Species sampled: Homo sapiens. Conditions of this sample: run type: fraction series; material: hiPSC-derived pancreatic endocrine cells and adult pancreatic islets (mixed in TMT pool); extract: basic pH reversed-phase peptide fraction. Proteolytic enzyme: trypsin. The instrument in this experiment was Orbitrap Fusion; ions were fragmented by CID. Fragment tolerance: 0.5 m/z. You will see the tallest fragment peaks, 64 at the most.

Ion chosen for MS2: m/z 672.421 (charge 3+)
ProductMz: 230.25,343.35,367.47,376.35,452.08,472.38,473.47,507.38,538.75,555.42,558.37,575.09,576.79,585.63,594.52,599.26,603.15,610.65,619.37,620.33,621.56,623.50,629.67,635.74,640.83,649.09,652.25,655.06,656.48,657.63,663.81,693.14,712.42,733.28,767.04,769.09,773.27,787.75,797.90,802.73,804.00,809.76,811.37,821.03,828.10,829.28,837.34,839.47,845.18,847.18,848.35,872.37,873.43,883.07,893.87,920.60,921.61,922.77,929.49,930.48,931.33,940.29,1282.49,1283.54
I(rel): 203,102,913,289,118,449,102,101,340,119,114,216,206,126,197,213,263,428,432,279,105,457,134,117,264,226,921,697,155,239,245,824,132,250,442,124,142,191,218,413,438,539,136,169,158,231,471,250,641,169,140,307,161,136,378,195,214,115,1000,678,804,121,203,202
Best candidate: (tmt)-LQQLVENIDK(tmt)K(tmt) (99%)
Chemical formula: C82[13C]12H162N19[15N]3O25
Bonds covered: 8 of 10
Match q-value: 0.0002
Order taken from the database: N7-D9
Peak annotations:
* 376.35 = y1 +K(tmt)
* 367.47 = y2++ +K(tmt)
* 538.75 = y5++ +NID
* 603.15 = y6++ +E
* 652.25 = y7++ +V
* 773.27 = y9++ +QL
* 837.34 = y10++ +Q
* 343.35 = b1 +(tmt)-L
* 599.26 = b3 +QQ
* 712.42 = b4 +L
* 828.10 = y10-H2O++
* 811.37 = b5 or b10-H2O++